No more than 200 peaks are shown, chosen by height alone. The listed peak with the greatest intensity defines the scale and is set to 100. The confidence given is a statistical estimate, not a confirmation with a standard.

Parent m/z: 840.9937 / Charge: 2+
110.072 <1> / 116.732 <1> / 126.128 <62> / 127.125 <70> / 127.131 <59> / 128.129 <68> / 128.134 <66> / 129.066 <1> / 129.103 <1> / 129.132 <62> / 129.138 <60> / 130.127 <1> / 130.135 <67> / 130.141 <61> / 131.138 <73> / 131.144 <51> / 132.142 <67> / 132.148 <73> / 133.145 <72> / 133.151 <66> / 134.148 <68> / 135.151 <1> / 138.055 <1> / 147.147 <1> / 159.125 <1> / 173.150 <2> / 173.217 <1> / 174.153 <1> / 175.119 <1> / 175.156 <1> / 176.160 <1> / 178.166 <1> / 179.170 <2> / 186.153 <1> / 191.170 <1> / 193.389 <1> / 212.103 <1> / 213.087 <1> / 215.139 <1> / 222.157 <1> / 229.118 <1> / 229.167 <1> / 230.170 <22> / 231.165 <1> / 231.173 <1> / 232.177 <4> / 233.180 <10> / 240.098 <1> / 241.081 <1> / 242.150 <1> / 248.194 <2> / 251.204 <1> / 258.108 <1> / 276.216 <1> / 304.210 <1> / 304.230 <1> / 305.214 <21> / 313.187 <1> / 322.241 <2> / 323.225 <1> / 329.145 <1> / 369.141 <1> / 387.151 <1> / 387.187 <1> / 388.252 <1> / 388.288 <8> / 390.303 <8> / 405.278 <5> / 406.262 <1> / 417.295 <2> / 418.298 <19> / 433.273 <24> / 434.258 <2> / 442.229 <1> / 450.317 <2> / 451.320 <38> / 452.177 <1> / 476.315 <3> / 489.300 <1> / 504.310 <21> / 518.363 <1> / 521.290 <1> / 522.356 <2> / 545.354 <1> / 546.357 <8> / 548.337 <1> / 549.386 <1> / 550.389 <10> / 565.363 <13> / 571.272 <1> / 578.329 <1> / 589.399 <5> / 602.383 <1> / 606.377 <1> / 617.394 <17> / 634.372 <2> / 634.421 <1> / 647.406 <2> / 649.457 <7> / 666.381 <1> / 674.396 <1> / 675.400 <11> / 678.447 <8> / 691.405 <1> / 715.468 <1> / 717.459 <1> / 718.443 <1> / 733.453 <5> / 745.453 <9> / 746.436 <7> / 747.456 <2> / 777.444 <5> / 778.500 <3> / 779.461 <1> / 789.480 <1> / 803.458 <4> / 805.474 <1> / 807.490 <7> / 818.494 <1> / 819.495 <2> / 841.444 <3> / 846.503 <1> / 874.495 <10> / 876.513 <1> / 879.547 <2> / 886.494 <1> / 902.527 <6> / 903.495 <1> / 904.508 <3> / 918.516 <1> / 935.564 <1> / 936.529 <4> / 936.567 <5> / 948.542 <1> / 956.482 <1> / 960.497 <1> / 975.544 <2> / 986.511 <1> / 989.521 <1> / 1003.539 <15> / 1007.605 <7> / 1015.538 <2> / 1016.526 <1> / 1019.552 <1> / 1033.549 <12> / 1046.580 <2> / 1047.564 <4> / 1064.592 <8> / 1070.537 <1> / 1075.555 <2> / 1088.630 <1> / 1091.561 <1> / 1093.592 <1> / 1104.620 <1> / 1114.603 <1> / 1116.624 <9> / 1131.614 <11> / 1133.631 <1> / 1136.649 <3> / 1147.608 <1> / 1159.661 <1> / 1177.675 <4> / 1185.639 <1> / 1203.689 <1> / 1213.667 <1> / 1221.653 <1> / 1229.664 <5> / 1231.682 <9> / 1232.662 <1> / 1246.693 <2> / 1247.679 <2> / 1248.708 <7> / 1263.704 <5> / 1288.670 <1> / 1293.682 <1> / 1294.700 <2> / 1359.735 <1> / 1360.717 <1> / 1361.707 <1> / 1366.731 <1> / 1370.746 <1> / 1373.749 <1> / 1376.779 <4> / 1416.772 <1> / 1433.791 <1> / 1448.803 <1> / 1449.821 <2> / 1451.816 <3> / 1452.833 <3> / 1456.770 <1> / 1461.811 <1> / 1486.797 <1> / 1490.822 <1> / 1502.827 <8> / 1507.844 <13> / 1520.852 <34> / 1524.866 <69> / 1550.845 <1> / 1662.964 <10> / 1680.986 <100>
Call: (tmtpro)-QAIQEELNK(tmtpro) - 99%
Modifications: a TMTpro tag on the N-terminus and a TMTpro tag on K9; Error: +1.5 ppm; Cleavages seen: 8 of 8; Protein match: Serine/threonine-protein kinase MRCK alpha (CDC42BPA, A0A9F2QZI7); Location: 685-693; Measured neutral mass: 1679.973 Da; Order not shown by the fragments: none
Peak assignments:
126.128,reporter ion
127.125,reporter ion
127.131,reporter ion
128.129,reporter ion
128.134,reporter ion
129.132,reporter ion
129.138,reporter ion
130.127,reporter ion
130.135,reporter ion
130.141,reporter ion
131.138,reporter ion
131.144,reporter ion
132.142,reporter ion
132.148,reporter ion
133.145,reporter ion
133.151,reporter ion
134.148,reporter ion
135.151,reporter ion
305.214,tag ion
313.187,internal AIQ
369.141,internal QEE-H2O
387.151,internal QEE
405.278,a1
433.273,b1
442.229,internal AIQE
451.320,y1
476.315,a2
504.310,b2
548.337,y2-NH3
565.363,y2
589.399,a3
617.394,b3
678.447,y3
717.459,a4
745.453,b4
789.480,y4-H2O
807.490,y4
846.503,a5
874.495,b5
918.516,y5-H2O
936.529,y5
975.544,a6
986.511,b6-NH3
1003.539,b6
1046.580,y6-H2O
1047.564,y6-NH3
1064.592,y6
1088.630,a7
1116.624,b7
1159.661,y7-H2O
1177.675,y7
1231.682,y8-NH3
1248.708,y8
1680.986,prec

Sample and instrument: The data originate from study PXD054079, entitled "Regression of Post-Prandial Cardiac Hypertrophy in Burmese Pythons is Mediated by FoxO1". The sample material stems from Python bivittatus. Cleaved with trypsin. What were the spectra measured on? Q Exactive HF-X. Note that fragments of known charge are reported as if singly charged.